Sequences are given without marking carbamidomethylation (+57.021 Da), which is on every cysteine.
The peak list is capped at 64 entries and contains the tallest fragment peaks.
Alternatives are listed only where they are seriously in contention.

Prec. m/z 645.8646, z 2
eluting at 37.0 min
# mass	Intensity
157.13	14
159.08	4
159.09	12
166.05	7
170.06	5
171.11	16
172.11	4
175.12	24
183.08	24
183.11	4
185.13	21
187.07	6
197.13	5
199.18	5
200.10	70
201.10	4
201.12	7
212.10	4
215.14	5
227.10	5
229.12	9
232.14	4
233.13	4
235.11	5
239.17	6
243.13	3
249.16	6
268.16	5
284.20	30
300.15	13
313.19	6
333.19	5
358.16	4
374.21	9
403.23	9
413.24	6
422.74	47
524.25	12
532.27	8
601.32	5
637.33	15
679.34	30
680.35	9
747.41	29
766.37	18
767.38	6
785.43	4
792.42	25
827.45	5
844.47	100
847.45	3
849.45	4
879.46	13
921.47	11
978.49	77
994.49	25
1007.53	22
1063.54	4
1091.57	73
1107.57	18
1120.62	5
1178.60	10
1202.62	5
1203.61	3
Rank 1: GLIYPPFTNIR
Confidence: confident, 99%
Modified residues: none; Elemental formula: C62H95N15O15; Calculated monoisotopic mass: 1289.7132 Da; Bonds covered: 5 of 10; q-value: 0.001; Residues whose order the peaks leave open: G1-L2, P6-I10
Labelled peaks:
844.47  y7
422.74  y7 2+
284.20  b3
747.41  y6
175.12  y1
1007.53  y8
171.11  b2
374.21  y6 2+
827.45  y7-NH3
1120.62  y9
Another precursor seems to contribute: AQLGEIFELDR, 2+, precursor 645.84. Ions: b2 200.10, b3 313.19, y3 403.23, y4 532.27, y5 679.34, y6 792.42, y7 921.47, y8 978.49, y9 1091.57

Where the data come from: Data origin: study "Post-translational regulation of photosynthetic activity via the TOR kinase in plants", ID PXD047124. organism=Nicotiana benthamiana. The sample: material: leaf; treatment: biotin labelling; time: 30 min; extract: streptavidin enrichment of biotinylated proteins. Peptides were generated by digestion with trypsin. Instrument: Q Exactive; fragmentation: HCD.